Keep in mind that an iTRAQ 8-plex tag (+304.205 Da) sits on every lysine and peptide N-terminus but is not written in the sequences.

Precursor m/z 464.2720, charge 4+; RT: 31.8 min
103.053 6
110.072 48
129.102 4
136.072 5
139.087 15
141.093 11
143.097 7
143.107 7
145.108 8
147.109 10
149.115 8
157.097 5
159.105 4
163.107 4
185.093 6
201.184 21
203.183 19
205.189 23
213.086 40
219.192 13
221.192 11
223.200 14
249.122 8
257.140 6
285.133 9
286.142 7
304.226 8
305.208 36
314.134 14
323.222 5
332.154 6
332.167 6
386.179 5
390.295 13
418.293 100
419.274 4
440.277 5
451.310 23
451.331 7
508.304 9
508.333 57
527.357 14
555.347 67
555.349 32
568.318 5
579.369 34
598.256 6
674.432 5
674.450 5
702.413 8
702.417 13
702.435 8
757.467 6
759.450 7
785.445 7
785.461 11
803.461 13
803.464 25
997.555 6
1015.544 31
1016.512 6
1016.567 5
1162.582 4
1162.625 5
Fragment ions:
451.310  y1 +K
508.333  y2 +G
579.369  y3 +A
418.293  b1 +I
555.349  b2 +H
702.417  b3 +F
803.464  b4 +T
1015.544  b6 +PD
568.318  y8-NH3++
785.461  b4-H2O
390.295  a1
527.357  a2
213.086  int. PD
249.122  int. FT
285.133  int. HF
314.134  int. TPD
386.179  int. HFT
110.072  Imm-H
305.208  whole tag
Match: IHFTPDFLAGK
Reliability: almost certain
Modified residues: only the fixed ones
Precursor error: -3.9 ppm
Intensity explained: 55%
Bond coverage: 8 of 10
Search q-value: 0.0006
Species: Felis catus
Order not shown by the fragments: P5-D6, F7-L8

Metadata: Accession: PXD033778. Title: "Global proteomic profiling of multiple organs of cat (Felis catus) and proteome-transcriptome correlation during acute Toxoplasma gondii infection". Biological source: Felis catus. Experimental condition: time: 7 days post-infection. Cleavage enzyme: trypsin. Acquisition instrument: TripleTOF 5600.